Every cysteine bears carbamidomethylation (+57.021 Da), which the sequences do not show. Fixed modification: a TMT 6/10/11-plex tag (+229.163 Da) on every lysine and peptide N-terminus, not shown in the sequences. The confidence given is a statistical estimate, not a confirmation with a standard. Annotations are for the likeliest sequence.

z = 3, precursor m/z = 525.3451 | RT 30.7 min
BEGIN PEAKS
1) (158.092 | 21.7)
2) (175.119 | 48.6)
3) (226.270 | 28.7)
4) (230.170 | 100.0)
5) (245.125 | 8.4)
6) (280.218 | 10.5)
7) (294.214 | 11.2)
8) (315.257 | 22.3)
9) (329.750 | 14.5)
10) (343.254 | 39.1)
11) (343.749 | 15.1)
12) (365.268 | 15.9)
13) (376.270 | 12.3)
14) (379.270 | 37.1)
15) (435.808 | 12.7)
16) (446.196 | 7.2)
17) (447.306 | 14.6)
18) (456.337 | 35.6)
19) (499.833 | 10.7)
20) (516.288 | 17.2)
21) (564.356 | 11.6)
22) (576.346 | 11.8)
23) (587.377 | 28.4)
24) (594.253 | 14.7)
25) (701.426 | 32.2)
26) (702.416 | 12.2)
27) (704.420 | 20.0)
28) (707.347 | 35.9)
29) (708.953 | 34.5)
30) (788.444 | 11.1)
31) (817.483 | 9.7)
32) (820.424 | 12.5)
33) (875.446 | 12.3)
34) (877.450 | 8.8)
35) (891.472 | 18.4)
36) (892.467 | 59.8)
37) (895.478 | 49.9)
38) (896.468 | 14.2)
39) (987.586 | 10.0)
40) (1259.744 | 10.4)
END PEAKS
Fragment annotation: 376.270 = y1, 447.306 = y2, 576.346 = y3, 817.483 = y5, 987.586 = y7, 294.214 = b1(2+), 343.749 = b2(2+), 379.270 = b3(2+), 435.808 = b4(2+), 499.833 = b5(2+), 564.356 = b6(2+)
What it could be: {"KVALQEAK": 0.99}
Mods: only the fixed ones; Elemental formula: C63[13C]12H131N14[15N]3O18; Precursor error: -2.3 ppm; Bond coverage: 7 of 7; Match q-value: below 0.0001; Protein match: Cyclin-L1 (CCNL1, Q9UK58); Organism: Homo sapiens; Stretches of unproven order: none

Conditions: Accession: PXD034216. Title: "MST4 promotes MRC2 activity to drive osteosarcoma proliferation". Taxonomy: Homo sapiens. Sample conditions: strain: SaOS-2; material: osteosarcoma cells; tmt mix: MST4 overexpression and empty vector control, three replicates each. Proteins were cut into peptides with trypsin. Spectra were recorded on Orbitrap Fusion using HCD fragmentation.